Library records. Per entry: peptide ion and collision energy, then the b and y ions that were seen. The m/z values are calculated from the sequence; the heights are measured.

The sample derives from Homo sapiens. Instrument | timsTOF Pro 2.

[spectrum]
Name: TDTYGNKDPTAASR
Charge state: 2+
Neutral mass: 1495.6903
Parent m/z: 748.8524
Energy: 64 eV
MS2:
- 217.08 [100] "b2"
- 262.15 [59] "y2"
- 333.19 [81] "y3"
- 404.23 [56] "y4"
- 602.33 [79] "y6"
- 717.35 [89] "y7"
- 895.38 [43] "b8"

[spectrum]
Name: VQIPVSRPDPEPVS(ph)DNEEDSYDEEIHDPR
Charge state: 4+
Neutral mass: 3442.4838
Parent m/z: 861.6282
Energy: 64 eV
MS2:
- 175.12 [2] "y1"
- 228.13 [32] "b2"
- 262.63 [8] "y4(2+)"
- 272.17 [100] "y2"
- 319.17 [4] "y5(2+)"
- 341.22 [6] "b3"
- 387.20 [5] "y3"
- 505.73 [6] "y8(2+)"
- 524.26 [6] "y4"
- 545.31 [5] "b10(2+)"
- 587.26 [7] "y9(2+)"
- 609.83 [6] "b11(2+)"
- 630.78 [6] "y10(2+)"
- 637.34 [7] "y5"
- 752.81 [7] "y12(2+)"
- 766.38 [6] "y6"
- 780.47 [2] "b7"
- 791.39 [3] "b14(2+)"
- 817.33 [2] "y13(2+)"
- 874.36 [5] "y14(2+)"
- 895.43 [6] "y7"
- 992.55 [3] "b9"
- 1010.45 [6] "y8"
- 1034.96 [2] "b18(2+)"
- 1064.90 [8] "y17(2+)"
- 1173.52 [2] "y9"
- 1218.65 [5] "b11"
- 1226.48 [4] "y20(2+)"
- 1260.55 [3] "y10"
- 1283.99 [6] "y21(2+)"
- 1332.52 [3] "y22(2+)"
- 1375.58 [3] "y11"
- 1454.08 [5] "y24(2+)"
- 1504.62 [2] "y12"
- 1552.14 [4] "y26(2+)"
- 1747.70 [1] "y14"

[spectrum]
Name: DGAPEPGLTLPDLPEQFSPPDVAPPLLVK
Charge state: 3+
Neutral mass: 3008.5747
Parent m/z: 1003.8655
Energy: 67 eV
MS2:
- 244.09 [23] "b3"
- 359.27 [88] "y3"
- 470.19 [52] "b5"
- 569.40 [58] "y5"
- 573.35 [100] "y11(2+)"
- 624.26 [21] "b7"
- 666.45 [87] "y6"
- 690.40 [34] "y13(2+)"
- 737.49 [49] "y7"
- 836.56 [89] "y8"
- 838.39 [48] "b9"
- 867.48 [49] "y16(2+)"
- 951.48 [48] "b10"
- 1048.64 [33] "y10"
- 1145.69 [64] "y11"
- 1232.72 [29] "y12"
- 1276.64 [8] "b13"
- 1502.74 [28] "b15"
- 1864.90 [20] "b18"

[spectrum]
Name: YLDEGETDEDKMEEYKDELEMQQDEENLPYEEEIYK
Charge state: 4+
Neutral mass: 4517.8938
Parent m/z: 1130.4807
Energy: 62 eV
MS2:
- 277.15 [36] "b2"
- 310.18 [22] "y2"
- 392.18 [35] "b3"
- 423.26 [47] "y3"
- 521.22 [21] "b4"
- 535.76 [48] "y8(2+)"
- 552.30 [22] "y4"
- 578.25 [7] "b5"
- 592.30 [31] "y9(2+)"
- 648.27 [12] "b11(2+)"
- 649.32 [4] "y10(2+)"
- 681.35 [15] "y5"
- 707.29 [17] "b6"
- 778.36 [12] "y12(2+)"
- 808.34 [12] "b7"
- 810.39 [20] "y6"
- 899.90 [22] "y14(2+)"
- 924.36 [7] "b15(2+)"
- 973.45 [15] "y7"
- 988.41 [13] "b16(2+)"
- 1045.92 [9] "b17(2+)"
- 1070.50 [100] "y8"
- 1166.99 [7] "b19(2+)"
- 1167.43 [27] "b10"
- 1183.59 [4] "y9"
- 1231.51 [17] "b20(2+)"
- 1295.53 [13] "b11"
- 1297.03 [11] "b21(2+)"
- 1297.63 [10] "y10"
- 1361.06 [17] "b22(2+)"
- 1418.13 [15] "y22(2+)"
- 1426.57 [12] "b12"
- 1426.67 [15] "y11"
- 1482.60 [19] "b24(2+)"
- 1547.12 [18] "b25(2+)"
- 1555.61 [3] "b13"
- 1555.72 [10] "y12"
- 1611.64 [29] "b26(2+)"
- 1612.69 [18] "y25(2+)"
- 1668.66 [11] "b27(2+)"
- 1670.74 [7] "y13"
- 1725.21 [18] "b28(2+)"
- 1847.72 [3] "b15"
- 1855.26 [8] "b30(2+)"

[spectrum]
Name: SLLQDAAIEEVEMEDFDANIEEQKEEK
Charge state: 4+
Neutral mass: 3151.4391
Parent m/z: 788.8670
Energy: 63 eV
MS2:
- 201.12 [81] "b2"
- 405.20 [73] "y3"
- 442.27 [62] "b4"
- 533.29 [92] "y4"
- 557.29 [56] "b5"
- 609.30 [75] "y10(2+)"
- 628.33 [44] "b6"
- 661.35 [37] "y5"
- 666.82 [57] "y11(2+)"
- 699.37 [21] "b7"
- 740.35 [44] "y12(2+)"
- 790.39 [46] "y6"
- 797.87 [18] "y13(2+)"
- 812.45 [21] "b8"
- 862.39 [66] "y14(2+)"
- 919.44 [19] "y7"
- 927.91 [60] "y15(2+)"
- 941.49 [20] "b9"
- 1070.54 [34] "b10"
- 1146.56 [24] "y9"
- 1217.60 [100] "y10"
- 1332.63 [57] "y11"
- 1479.70 [25] "y12"
- 1594.72 [20] "y13"
- 1983.85 [36] "y16"

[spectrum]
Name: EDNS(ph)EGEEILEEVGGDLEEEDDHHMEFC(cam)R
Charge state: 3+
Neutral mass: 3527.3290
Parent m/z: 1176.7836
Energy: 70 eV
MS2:
- 245.08 [57] "b2"
- 306.13 [50] "y4(2+)"
- 335.15 [47] "y2"
- 359.12 [28] "b3"
- 440.18 [92] "y6(2+)"
- 482.22 [33] "y3"
- 508.71 [60] "y7(2+)"
- 611.26 [65] "y4"
- 623.74 [42] "y9(2+)"
- 688.26 [71] "y10(2+)"
- 742.30 [76] "y5"
- 752.78 [41] "y11(2+)"
- 817.30 [43] "y12(2+)"
- 873.85 [70] "y13(2+)"
- 879.36 [100] "y6"
- 931.36 [22] "y14(2+)"
- 959.87 [34] "y15(2+)"
- 988.38 [57] "y16(2+)"
- 1016.42 [66] "y7"
- 1037.92 [79] "y17(2+)"
- 1083.35 [19] "b9"
- 1102.44 [9] "y18(2+)"
- 1131.45 [22] "y8"
- 1166.96 [26] "y19(2+)"
- 1196.44 [17] "b10"
- 1223.50 [49] "y20(2+)"
- 1246.47 [29] "y9"
- 1280.04 [48] "y21(2+)"
- 1325.48 [24] "b11"
- 1325.50 [9] "b23(2+)"
- 1344.56 [55] "y22(2+)"
- 1409.08 [41] "y23(2+)"
- 1437.60 [58] "y24(2+)"
- 1454.52 [26] "b12"
- 1504.56 [20] "y11"
- 1633.60 [52] "y12"
- 1895.74 [32] "b17"

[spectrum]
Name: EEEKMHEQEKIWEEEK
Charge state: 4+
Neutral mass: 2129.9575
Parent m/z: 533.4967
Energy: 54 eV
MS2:
- 259.09 [100] "b2"
- 276.16 [41] "y2"
- 388.14 [18] "b3"
- 405.20 [33] "y3"
- 417.21 [17] "y6(2+)"
- 516.23 [24] "b4"
- 521.22 [34] "b8(2+)"
- 647.27 [26] "b5"
- 674.33 [23] "y10(2+)"
- 720.32 [41] "y5"
- 784.33 [14] "b6"
- 808.37 [34] "y12(2+)"
- 913.37 [33] "b7"
- 961.50 [27] "y7"
- 1001.46 [22] "y15(2+)"
- 1170.47 [26] "b9"